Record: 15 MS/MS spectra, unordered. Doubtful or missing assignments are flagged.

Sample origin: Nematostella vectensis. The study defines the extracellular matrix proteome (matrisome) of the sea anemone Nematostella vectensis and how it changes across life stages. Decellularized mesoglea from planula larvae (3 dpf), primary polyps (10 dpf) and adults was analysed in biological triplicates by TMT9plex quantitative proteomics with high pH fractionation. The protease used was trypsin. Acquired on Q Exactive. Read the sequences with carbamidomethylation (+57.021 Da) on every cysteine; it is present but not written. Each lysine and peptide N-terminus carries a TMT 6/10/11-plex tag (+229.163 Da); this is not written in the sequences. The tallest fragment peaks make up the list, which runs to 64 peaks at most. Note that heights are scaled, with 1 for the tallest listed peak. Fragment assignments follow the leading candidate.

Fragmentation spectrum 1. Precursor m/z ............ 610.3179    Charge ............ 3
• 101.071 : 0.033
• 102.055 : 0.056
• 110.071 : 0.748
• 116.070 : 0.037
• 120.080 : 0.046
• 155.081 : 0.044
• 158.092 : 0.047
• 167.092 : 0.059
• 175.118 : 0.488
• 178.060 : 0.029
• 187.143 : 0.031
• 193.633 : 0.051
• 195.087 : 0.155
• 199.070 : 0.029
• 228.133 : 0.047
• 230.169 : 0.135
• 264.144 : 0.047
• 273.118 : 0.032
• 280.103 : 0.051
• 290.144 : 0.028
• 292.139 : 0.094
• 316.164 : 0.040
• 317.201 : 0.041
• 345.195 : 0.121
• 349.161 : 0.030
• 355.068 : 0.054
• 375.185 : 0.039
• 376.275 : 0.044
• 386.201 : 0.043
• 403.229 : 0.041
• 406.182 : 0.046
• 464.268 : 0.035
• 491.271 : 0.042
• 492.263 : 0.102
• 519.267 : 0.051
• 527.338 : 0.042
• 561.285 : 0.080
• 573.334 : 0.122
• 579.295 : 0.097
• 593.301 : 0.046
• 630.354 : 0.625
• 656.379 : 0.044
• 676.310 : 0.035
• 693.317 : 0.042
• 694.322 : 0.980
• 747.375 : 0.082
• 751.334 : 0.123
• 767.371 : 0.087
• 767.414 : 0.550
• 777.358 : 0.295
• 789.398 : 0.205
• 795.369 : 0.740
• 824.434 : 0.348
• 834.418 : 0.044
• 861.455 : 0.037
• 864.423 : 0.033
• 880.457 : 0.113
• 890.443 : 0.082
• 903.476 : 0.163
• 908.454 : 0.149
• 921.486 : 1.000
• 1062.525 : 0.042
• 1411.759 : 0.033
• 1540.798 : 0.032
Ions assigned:
175.118: y(1)
290.144: y(2)
403.229: y(3)
573.334: y(5)
630.354: y(6)
767.414: y(7)
824.434: y(8)
921.486: y(9)
345.195: b(1)
492.263: b(2)
579.295: b(3)
694.322: b(4)
795.369: b(5)
908.454: b(6)
1062.525: b(8)
158.092: y(1)-NH3
273.118: y(2)-NH3
386.201: y(3)-NH3
903.476: y(9)-H2O
561.285: b(3)-H2O
676.310: b(4)-H2O
777.358: b(5)-H2O
890.443: b(6)-H2O
317.201: a(1)
464.268: a(2)
767.371: a(5)
880.457: a(6)
155.081: int PG
167.092: int GH-CO
195.087: int GH
228.133: int GGI
292.139: int PGH
349.161: int PGHG
406.182: int PGHGG
519.267: int PGHGGI
110.071: immonium H
120.080: immonium F
230.169: whole tag
Proposed peptides: {"DFSDTIPGHGGILDR": "confident, 99%"}
Theoretical neutral mass: 1827.9318 Da | Explained intensity: 86% | Bond coverage: 13 of 14

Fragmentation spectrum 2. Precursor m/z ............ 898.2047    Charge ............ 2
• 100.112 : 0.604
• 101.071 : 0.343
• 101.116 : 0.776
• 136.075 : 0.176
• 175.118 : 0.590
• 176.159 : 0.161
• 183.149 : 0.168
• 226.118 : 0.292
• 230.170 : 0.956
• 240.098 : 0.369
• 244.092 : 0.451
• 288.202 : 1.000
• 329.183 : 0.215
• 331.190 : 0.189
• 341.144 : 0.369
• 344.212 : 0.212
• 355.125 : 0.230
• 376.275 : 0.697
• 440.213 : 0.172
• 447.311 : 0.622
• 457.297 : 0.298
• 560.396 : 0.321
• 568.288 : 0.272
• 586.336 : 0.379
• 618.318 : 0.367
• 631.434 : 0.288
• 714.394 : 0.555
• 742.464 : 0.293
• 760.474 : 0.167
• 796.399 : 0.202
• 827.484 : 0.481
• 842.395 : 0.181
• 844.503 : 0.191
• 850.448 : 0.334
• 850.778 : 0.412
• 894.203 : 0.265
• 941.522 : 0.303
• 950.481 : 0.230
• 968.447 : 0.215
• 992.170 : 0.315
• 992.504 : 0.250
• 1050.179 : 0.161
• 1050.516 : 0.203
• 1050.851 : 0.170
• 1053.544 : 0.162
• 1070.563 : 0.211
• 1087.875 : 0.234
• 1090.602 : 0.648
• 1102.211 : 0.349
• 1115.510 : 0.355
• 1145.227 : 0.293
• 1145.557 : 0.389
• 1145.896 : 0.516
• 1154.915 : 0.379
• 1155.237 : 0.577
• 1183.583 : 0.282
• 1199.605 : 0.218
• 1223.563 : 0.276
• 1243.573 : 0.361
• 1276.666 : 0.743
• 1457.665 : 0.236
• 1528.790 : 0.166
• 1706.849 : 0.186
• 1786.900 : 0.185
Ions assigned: none
Proposed peptides: not identified

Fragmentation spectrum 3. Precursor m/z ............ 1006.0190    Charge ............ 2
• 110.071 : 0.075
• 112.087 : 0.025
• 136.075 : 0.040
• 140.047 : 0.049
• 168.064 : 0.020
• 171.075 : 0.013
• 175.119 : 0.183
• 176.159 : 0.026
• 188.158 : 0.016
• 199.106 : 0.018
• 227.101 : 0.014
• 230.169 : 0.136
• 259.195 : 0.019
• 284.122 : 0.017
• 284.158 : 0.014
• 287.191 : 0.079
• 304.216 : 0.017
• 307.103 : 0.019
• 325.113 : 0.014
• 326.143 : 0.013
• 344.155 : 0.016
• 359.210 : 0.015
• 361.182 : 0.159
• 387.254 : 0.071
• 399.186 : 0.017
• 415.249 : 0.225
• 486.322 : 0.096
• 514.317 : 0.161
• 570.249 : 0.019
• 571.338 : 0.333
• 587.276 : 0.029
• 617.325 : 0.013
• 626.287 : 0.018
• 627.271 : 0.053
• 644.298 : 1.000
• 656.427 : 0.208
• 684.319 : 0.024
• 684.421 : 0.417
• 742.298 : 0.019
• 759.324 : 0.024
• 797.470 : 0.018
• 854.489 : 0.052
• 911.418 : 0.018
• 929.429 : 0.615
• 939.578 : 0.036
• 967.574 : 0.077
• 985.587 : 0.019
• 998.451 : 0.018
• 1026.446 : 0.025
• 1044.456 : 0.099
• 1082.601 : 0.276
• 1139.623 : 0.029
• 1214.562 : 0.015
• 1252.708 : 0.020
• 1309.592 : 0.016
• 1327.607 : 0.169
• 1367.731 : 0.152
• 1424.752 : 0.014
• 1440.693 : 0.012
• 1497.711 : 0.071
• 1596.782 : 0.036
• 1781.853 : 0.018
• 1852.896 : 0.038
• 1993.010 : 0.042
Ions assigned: none
Proposed peptides: unassigned

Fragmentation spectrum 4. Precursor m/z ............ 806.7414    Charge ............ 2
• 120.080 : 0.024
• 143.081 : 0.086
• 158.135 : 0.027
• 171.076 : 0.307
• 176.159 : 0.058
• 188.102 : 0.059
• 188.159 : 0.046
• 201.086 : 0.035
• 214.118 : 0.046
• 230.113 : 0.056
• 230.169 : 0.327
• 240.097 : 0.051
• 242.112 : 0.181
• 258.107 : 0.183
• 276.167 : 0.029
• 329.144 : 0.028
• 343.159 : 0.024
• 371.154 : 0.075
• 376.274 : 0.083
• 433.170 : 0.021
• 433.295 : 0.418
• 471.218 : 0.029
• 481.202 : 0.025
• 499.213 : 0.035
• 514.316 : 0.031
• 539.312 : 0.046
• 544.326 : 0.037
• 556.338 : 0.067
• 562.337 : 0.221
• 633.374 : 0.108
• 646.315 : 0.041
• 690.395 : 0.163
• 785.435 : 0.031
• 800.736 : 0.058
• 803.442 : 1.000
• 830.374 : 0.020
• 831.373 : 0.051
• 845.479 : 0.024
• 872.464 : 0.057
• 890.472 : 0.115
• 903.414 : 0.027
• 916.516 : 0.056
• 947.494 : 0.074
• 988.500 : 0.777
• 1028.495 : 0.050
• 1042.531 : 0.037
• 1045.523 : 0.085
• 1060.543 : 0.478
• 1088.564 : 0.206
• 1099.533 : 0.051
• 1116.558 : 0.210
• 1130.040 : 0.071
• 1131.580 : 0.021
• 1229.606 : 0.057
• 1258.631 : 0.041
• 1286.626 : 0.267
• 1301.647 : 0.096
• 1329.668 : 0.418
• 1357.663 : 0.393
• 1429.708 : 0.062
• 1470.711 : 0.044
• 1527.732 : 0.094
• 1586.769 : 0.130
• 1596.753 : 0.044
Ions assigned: none
Proposed peptides: not identified

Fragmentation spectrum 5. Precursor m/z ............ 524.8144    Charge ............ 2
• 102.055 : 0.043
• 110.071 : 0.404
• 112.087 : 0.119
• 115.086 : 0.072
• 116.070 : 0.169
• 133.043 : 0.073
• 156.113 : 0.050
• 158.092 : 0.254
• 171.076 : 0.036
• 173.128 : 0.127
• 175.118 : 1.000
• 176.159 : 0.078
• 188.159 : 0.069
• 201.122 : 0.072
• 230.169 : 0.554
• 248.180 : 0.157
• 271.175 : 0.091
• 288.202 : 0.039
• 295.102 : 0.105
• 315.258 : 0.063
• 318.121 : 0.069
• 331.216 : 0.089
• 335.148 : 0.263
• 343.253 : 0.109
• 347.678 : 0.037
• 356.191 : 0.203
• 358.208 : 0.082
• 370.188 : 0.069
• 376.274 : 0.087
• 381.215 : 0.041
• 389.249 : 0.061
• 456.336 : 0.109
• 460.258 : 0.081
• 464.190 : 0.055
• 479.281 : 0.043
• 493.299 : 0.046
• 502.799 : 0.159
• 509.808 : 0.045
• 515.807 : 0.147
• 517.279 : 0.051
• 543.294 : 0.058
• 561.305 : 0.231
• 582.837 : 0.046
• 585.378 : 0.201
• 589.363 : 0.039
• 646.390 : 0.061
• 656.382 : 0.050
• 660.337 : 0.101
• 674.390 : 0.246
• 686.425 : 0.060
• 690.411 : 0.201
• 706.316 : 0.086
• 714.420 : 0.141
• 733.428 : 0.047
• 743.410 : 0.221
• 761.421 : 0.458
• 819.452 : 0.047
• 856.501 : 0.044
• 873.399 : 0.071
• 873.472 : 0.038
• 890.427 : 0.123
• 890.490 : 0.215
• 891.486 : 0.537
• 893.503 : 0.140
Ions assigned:
175.118: y(1)
288.202: y(2)
589.363: y(5)
690.411: y(6)
460.258: b(2)
561.305: b(3)
674.390: b(4)
761.421: b(5)
158.092: y(1)-NH3
271.175: y(2)-NH3
358.208: y(3)-NH3
543.294: b(3)-H2O
656.382: b(4)-H2O
743.410: b(5)-H2O
856.501: b(6)-H2O
331.216: a(1)
646.390: a(4)
733.428: a(5)
515.807: p-H2O++
102.055: immonium E
112.087: immonium R-NH3
230.169: whole tag
Proposed peptides: {"ETTLSIR": "fairly confident, 90%"}
Theoretical neutral mass: 1047.6127 Da | Explained intensity: 47% | Bond coverage: 6 of 6

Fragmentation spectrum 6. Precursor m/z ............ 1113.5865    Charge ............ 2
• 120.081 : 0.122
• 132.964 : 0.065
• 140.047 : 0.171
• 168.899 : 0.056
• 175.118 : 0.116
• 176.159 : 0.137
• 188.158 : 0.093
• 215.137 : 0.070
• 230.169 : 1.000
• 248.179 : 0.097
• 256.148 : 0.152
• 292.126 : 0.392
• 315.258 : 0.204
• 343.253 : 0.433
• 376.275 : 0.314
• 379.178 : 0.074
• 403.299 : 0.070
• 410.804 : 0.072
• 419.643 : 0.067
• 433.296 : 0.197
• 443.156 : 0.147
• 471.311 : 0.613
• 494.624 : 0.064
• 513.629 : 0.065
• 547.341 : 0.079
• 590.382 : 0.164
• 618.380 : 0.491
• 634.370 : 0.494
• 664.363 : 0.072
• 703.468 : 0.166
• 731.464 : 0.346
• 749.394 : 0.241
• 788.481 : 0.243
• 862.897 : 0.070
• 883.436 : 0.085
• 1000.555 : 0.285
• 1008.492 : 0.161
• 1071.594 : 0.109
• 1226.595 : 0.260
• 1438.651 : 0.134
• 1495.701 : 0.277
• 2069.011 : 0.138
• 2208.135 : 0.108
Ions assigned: none
Proposed peptides: unassigned

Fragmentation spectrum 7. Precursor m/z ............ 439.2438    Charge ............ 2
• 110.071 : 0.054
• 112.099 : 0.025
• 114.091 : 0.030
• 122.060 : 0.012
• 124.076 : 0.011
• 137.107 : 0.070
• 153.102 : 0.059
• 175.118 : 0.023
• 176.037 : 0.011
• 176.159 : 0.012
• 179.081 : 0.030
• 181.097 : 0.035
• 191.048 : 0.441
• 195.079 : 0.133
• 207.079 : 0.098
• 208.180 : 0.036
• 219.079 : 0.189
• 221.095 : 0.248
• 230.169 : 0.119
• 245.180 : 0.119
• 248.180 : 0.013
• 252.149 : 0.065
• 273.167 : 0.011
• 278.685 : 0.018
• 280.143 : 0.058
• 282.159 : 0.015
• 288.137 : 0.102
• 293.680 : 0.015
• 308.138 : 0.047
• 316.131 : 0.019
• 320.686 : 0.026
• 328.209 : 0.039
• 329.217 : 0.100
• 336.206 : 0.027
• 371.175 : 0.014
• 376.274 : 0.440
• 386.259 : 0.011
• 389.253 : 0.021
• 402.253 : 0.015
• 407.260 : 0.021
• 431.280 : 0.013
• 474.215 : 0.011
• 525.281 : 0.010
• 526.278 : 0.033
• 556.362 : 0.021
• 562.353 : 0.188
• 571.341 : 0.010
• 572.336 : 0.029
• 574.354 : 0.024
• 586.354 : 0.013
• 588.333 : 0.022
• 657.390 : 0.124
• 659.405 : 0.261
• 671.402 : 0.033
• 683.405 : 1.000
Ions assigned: none
Proposed peptides: not identified

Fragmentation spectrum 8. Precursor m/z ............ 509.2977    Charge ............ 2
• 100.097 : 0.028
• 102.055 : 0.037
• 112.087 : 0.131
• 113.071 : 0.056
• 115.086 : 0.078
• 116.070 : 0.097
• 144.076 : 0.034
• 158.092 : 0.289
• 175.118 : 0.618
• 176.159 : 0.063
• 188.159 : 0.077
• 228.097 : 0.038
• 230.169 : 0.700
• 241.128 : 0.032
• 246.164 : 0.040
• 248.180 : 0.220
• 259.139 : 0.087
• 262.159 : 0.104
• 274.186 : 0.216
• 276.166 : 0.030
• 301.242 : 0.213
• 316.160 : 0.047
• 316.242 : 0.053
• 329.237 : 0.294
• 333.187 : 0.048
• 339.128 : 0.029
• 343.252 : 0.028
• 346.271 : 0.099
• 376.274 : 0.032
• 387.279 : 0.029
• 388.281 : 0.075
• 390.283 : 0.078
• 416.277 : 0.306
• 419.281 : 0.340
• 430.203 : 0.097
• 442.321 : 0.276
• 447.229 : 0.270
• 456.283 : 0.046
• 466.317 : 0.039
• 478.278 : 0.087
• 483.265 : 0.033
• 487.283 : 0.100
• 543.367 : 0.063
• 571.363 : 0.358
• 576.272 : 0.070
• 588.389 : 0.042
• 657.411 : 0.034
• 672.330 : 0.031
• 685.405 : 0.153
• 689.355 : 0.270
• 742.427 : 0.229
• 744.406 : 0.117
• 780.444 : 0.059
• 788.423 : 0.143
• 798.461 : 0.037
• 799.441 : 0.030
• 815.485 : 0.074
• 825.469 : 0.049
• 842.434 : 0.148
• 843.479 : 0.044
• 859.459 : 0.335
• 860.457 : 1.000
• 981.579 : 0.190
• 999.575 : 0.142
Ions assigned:
175.118: y(1)
276.166: y(2)
333.187: y(3)
447.229: y(4)
576.272: y(5)
689.355: y(6)
329.237: b(1)
442.321: b(2)
571.363: b(3)
685.405: b(4)
742.427: b(5)
843.479: b(6)
158.092: y(1)-NH3
259.139: y(2)-NH3
316.160: y(3)-NH3
430.203: y(4)-NH3
672.330: y(6)-NH3
825.469: b(6)-H2O
301.242: a(1)
543.367: a(3)
657.411: a(4)
815.485: a(6)
102.055: immonium E
112.087: immonium R-NH3
230.169: whole tag
Proposed peptides: {"VLENGTR": "fairly confident, 95%"}
Theoretical neutral mass: 1016.5817 Da | Explained intensity: 49% | Bond coverage: 6 of 6

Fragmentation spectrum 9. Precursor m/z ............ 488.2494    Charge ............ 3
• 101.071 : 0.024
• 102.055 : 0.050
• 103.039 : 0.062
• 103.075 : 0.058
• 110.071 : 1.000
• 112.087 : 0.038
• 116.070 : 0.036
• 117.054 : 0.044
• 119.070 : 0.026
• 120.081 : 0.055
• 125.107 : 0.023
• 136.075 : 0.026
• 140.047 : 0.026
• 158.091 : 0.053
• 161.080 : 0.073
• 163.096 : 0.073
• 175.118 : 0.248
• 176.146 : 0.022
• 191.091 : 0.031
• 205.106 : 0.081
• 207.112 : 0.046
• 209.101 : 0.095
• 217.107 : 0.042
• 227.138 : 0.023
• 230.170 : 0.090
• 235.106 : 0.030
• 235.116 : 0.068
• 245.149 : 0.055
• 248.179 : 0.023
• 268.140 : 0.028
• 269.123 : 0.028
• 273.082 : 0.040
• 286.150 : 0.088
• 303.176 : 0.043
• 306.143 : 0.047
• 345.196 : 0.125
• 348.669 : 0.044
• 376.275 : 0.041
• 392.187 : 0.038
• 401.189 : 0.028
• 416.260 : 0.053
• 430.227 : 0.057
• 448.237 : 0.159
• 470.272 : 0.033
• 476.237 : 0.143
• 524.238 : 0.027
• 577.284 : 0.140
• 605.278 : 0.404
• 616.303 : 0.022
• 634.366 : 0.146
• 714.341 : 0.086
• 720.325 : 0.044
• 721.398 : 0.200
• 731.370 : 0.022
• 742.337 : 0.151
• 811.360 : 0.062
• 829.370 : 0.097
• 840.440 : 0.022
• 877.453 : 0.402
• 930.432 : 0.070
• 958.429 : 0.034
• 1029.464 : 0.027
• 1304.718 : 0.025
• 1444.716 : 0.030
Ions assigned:
175.118: y(1)
303.176: y(2)
416.260: y(3)
634.366: y(5)
721.398: y(6)
345.196: b(1)
476.237: b(2)
605.278: b(3)
742.337: b(4)
829.370: b(5)
524.238: b(7)++
158.091: y(1)-NH3
286.150: y(2)-NH3
470.272: y(4)-NH3
840.440: y(7)-H2O
811.360: b(5)-H2O
958.429: b(6)-H2O
1029.464: b(7)-H2O
448.237: a(2)
577.284: a(3)
714.341: a(4)
207.112: int SF-CO
235.106: int SF
306.143: int SFA
101.071: immonium Q
102.055: immonium E
110.071: immonium H
112.087: immonium R-NH3
120.081: immonium F
230.170: whole tag
Proposed peptides: {"DMEHSFAIQR": "confident, 99%"}
Theoretical neutral mass: 1461.7237 Da | Explained intensity: 67% | Bond coverage: 8 of 9

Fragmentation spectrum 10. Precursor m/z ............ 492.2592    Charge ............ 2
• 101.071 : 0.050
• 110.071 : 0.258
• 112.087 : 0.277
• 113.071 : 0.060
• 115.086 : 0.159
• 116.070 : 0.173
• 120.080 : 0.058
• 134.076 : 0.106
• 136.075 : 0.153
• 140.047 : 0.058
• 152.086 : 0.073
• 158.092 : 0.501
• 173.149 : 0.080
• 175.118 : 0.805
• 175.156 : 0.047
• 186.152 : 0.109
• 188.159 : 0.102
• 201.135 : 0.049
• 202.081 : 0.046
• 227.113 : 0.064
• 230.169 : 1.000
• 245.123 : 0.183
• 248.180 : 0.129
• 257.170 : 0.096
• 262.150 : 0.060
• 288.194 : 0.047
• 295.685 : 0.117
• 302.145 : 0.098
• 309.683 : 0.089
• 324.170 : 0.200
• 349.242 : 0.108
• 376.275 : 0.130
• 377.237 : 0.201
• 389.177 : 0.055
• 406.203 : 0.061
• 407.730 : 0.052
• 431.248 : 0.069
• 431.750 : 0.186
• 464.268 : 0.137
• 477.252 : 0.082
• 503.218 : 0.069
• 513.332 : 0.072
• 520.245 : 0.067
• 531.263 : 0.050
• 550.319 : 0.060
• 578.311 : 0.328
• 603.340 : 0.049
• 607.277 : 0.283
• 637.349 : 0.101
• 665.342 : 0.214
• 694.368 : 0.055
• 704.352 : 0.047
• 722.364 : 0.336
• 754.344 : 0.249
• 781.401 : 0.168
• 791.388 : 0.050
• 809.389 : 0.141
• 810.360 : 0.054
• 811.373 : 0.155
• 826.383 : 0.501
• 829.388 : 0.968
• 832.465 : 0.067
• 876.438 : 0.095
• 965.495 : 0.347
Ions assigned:
175.118: y(1)
406.203: y(4)
520.245: y(5)
607.277: y(6)
377.237: b(1)
464.268: b(2)
578.311: b(3)
665.342: b(4)
809.389: b(6)
158.092: y(1)-NH3
302.145: y(3)-NH3
389.177: y(4)-NH3
503.218: y(5)-NH3
791.388: b(6)-H2O
349.242: a(1)
550.319: a(3)
637.349: a(4)
781.401: a(6)
112.087: immonium R-NH3
120.080: immonium F
230.169: whole tag
Proposed peptides: {"FSNSSGR": "tentative, 40%", "FSNSGSR": "doubtful, 20%"}

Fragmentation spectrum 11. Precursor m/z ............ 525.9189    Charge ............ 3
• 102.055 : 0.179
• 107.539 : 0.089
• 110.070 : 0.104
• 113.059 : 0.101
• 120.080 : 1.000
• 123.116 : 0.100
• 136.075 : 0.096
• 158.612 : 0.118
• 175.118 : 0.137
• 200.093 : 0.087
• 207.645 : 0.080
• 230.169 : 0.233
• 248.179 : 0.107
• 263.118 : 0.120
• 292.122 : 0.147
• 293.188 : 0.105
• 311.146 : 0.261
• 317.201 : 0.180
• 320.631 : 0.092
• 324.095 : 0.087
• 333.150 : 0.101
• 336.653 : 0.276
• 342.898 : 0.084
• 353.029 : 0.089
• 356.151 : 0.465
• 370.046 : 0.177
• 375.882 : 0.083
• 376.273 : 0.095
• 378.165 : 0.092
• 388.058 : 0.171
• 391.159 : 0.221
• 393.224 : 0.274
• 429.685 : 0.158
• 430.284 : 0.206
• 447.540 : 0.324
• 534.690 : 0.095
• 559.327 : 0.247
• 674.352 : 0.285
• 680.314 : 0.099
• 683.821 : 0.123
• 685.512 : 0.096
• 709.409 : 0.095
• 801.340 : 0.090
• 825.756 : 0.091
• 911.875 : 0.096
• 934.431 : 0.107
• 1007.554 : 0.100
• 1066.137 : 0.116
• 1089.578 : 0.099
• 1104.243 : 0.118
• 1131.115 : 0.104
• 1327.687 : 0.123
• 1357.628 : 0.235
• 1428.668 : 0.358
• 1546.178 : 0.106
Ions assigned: none
Proposed peptides: unassigned

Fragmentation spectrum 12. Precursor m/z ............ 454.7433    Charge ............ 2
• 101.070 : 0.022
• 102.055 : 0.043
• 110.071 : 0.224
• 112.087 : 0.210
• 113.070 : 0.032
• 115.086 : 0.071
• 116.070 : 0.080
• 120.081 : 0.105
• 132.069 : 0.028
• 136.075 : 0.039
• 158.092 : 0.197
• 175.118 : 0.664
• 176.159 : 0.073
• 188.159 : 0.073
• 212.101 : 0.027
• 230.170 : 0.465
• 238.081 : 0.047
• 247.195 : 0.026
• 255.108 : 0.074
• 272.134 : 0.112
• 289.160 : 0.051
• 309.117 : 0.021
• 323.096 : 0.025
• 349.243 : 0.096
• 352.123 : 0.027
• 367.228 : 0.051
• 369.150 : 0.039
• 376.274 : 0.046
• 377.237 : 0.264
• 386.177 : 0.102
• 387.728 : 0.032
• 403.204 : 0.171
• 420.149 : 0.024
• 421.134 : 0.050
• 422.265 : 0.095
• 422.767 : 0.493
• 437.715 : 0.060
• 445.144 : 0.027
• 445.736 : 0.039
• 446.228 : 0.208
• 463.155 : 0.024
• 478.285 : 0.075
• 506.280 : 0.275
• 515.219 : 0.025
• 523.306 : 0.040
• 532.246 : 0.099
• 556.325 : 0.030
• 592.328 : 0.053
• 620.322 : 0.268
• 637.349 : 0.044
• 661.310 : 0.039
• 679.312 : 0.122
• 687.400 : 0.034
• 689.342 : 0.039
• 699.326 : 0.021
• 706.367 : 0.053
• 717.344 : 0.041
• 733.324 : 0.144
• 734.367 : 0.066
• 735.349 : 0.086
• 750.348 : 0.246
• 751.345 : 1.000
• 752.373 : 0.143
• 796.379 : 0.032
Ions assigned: none
Proposed peptides: no confident match

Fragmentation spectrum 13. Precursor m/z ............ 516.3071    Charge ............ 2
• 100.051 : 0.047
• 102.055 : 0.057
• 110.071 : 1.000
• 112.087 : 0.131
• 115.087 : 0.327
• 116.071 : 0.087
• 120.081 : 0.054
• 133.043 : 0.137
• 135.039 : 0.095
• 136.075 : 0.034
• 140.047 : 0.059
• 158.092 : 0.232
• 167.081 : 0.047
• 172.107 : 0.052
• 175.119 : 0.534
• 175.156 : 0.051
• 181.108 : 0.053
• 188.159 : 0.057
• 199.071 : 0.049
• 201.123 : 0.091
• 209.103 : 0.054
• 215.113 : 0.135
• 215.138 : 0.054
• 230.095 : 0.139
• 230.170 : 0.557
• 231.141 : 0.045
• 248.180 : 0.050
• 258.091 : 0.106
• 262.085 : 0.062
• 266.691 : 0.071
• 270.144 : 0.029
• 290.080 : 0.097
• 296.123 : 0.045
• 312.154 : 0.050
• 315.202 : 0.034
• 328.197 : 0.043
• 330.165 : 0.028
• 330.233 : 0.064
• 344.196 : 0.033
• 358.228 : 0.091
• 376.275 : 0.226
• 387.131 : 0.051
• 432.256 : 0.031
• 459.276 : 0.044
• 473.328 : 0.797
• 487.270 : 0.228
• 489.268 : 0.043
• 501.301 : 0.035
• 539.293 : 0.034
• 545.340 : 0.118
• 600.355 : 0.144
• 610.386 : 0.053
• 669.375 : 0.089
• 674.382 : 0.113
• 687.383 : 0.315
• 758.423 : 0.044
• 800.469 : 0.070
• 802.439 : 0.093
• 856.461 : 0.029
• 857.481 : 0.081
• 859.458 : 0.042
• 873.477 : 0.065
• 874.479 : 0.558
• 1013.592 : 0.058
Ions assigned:
175.119: y(1)
432.256: y(4)
545.340: y(5)
674.382: y(6)
358.228: b(1)
487.270: b(2)
600.355: b(3)
687.383: b(4)
800.469: b(5)
158.092: y(1)-NH3
215.113: y(2)-NH3
328.197: y(3)-NH3
669.375: b(4)-H2O
330.233: a(1)
459.276: a(2)
312.154: int ELS-H2O
330.165: int ELS
102.055: immonium E
112.087: immonium R-NH3
230.170: whole tag
Proposed peptides: {"QELSLGR": "fairly confident, 90%"}
Theoretical neutral mass: 1030.5974 Da | Explained intensity: 37% | Bond coverage: 6 of 6

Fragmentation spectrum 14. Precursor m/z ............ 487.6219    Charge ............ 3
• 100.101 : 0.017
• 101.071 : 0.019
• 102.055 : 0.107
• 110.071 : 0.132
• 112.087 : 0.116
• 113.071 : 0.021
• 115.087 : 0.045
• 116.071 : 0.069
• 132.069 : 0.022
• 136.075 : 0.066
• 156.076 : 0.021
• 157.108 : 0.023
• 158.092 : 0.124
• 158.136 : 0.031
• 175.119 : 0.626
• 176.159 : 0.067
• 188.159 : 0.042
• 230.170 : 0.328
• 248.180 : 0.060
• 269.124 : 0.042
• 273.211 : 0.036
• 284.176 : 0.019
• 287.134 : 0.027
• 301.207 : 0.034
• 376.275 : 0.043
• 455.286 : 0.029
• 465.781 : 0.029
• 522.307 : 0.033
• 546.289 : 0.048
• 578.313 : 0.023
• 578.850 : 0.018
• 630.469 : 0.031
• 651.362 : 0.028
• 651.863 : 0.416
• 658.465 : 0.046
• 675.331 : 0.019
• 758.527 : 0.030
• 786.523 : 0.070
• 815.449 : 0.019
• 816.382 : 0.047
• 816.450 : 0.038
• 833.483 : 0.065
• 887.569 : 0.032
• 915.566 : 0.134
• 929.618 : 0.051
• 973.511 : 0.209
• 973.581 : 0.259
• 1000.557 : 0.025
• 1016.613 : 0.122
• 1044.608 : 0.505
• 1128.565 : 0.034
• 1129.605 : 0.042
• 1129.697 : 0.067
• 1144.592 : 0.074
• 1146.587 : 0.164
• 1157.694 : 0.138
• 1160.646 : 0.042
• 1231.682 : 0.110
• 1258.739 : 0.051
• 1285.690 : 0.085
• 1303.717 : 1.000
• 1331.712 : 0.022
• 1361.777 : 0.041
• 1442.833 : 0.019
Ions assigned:
175.119: y(1)
546.289: y(4)
675.331: y(5)
1160.646: y(7)
301.207: b(1)
658.465: b(2)
786.523: b(3)
915.566: b(4)
1044.608: b(5)
1157.694: b(6)
157.108: y(1)-H2O
158.092: y(1)-NH3
287.134: y(2)-NH3
273.211: a(1)
630.469: a(2)
758.527: a(3)
887.569: a(4)
1016.613: a(5)
1129.697: a(6)
101.071: immonium Q
102.055: immonium E
112.087: immonium R-NH3
230.170: whole tag
Proposed peptides: {"AKQEELER": "fairly confident, 95%"}
Theoretical neutral mass: 1459.8400 Da | Explained intensity: 43% | Bond coverage: 7 of 7

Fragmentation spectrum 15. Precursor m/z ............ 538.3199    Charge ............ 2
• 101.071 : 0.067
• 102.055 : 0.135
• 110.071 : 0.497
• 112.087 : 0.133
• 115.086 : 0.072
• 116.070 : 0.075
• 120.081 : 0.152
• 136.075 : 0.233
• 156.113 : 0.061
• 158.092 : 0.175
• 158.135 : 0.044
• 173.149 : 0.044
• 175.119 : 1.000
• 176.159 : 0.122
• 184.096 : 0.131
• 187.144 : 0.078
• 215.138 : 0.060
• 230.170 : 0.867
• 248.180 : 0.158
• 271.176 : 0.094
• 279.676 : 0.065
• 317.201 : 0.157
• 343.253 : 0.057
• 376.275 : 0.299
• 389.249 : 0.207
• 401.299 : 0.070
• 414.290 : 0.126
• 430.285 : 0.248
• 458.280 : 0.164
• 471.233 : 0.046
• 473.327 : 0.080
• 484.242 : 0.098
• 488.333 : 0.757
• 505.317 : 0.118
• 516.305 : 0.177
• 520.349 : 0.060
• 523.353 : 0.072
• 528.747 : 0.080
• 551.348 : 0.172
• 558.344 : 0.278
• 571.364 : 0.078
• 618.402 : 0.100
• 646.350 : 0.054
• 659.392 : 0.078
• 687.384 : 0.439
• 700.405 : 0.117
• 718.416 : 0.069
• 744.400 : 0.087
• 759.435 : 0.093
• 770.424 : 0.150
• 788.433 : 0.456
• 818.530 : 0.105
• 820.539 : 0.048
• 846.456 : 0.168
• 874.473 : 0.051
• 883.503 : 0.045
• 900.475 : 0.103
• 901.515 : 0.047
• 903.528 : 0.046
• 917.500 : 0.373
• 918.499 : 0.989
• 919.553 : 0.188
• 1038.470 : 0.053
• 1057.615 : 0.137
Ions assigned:
175.119: y(1)
389.249: y(3)
646.350: y(5)
759.435: y(6)
317.201: b(1)
430.285: b(2)
558.344: b(3)
687.384: b(4)
788.433: b(5)
901.515: b(6)
158.092: y(1)-NH3
271.176: y(2)-NH3
770.424: b(5)-H2O
883.503: b(6)-H2O
659.392: a(4)
101.071: immonium Q
102.055: immonium E
112.087: immonium R-NH3
230.170: whole tag
Proposed peptides: {"SIQETIR": "fairly confident, 85%"}
Theoretical neutral mass: 1074.6236 Da | Explained intensity: 41% | Bond coverage: 6 of 6